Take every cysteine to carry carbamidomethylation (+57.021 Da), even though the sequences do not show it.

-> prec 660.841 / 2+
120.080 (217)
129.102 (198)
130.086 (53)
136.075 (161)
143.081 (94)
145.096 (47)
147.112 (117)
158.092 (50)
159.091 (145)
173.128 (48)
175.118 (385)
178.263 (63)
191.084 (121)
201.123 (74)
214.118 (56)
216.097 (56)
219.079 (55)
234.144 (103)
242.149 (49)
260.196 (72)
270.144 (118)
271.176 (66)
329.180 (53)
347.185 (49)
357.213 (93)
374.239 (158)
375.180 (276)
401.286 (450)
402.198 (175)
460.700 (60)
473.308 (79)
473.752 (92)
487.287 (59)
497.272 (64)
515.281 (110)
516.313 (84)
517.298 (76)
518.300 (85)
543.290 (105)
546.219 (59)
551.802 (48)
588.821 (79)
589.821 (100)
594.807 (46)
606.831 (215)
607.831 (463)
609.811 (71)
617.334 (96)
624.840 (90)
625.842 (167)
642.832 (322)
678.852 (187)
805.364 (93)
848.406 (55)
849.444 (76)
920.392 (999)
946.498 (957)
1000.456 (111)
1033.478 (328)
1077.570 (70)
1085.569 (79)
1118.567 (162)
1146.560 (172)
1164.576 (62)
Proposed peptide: SMRPGFEDIIR - 99%
Modified residues: none
Molecular formula: C57H93N17O17S
Explained intensity: 52%
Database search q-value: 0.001
Precursor neutral mass: 1319.667 Da
Specificity: one end was not made by the enzyme
Order not fixed by the main ion series: S1-M2, G5-E7
Fragment matches: {"y1": 175.118, "y3": 401.286, "y4": 516.313, "y7": 849.444, "y8": 946.498, "y8^2": 473.752, "y9^2": 551.802, "b2": 219.079, "b3": 375.180, "b7": 805.364, "b8": 920.392, "b8^2": 460.700, "b9": 1033.478, "b10": 1146.560, "y1-NH3": 158.092, "y2-NH3": 271.176, "y9-NH3": 1085.569, "y9-NH3^2": 543.290, "a2": 191.084, "a3": 347.185, "a10": 1118.567, "internal-PGFED": 546.219, "immonium F": 120.080}

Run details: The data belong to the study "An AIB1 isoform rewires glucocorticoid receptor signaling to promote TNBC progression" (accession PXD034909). Biological source: Homo sapiens. Experimental condition: strain: HEK-293T; material: cells; genotype: transient overexpression of murine AIB1 exon 5 skipped isoform (AIB1∆5); time: 24 h after transfection; treatment: pull-down with anti-AIB1 antibody; extract: AIB1 immunoprecipitate. Enzymatic digestion was performed using trypsin. Instrument = Orbitrap Fusion Lumos; fragmentation = HCD.